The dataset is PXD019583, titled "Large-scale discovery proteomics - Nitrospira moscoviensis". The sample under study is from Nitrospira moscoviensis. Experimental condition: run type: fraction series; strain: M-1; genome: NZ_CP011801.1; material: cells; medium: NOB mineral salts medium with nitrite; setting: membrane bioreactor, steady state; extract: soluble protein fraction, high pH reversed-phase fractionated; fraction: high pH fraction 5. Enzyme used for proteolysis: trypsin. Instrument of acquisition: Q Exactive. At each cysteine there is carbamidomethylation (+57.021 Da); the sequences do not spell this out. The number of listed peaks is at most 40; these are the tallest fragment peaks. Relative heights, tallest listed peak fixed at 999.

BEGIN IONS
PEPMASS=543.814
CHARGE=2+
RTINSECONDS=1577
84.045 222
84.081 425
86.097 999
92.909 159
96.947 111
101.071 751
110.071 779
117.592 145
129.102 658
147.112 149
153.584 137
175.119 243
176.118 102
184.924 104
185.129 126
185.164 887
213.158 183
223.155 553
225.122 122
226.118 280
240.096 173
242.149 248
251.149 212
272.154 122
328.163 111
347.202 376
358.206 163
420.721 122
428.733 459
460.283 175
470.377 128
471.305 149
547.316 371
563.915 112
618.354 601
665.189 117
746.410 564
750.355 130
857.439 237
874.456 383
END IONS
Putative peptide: VLQQASLATR
Estimated confidence: 99%
Formula: C46H83N15O15
Calculated monoisotopic mass: 1085.6193 Da
Explained intensity: 53%
Cleavages seen: 7 of 9
Order taken from the database: V1-L2, A8-T9
Ion assignments: 86.097: immonium L/I; 185.164: a2; 101.071: immonium Q; 618.354: y6; 746.410: y7; 428.733: y8-H2O^2; 347.202: y3; 547.316: y5; 242.149: int(LQ); 175.119: y1; 857.439: y8-NH3; 84.045: immonium Q-NH3; 213.158: b2; 460.283: y4; 185.129: int(LA)